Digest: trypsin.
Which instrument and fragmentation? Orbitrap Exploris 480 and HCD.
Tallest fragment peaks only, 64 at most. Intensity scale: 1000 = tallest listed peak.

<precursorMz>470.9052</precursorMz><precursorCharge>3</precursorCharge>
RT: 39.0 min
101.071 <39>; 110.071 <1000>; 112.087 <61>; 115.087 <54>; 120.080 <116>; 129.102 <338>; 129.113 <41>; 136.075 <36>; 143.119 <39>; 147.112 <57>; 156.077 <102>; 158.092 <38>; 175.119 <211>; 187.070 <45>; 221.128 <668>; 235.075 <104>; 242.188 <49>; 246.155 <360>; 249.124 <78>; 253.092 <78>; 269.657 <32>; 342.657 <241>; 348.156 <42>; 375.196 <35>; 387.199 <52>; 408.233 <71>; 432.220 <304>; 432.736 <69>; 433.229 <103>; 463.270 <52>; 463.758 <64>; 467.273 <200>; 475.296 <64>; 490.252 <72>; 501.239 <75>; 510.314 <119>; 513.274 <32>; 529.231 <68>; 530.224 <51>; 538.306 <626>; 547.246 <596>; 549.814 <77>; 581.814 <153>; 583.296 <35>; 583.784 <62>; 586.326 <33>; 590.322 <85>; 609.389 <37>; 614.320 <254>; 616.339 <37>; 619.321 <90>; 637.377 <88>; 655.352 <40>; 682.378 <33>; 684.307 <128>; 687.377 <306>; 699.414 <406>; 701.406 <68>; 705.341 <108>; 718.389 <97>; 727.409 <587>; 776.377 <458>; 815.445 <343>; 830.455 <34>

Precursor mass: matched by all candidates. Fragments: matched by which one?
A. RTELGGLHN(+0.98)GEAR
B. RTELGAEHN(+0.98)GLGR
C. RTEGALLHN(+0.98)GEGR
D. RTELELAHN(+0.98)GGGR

Chosen: A (RTELGGLHN(+0.98)GEAR). Matched ions (b and y): 12 for A, 2 for B, 2 for C and 2 for D.

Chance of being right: 99%
Ions assigned: 175.119 = y1+; 246.155 = y2+; 375.196 = y3+; 432.220 = y4+; 547.246 = y5+; 684.307 = y6+; 342.657 = y6++; 387.199 = b3+; 614.320 = b6+; 727.409 = b7+; 432.736 = b8++; 490.252 = b9++; 158.092 = y1-NH3+; 529.231 = y5-H2O+; 530.224 = y5-NH3+; 129.113 = a1+; 586.326 = a6+; 699.414 = a7+; 187.070 = internal GE; 253.092 = internal HN(+0.98); 110.071 = H immonium; 112.087 = R-NH3 immonium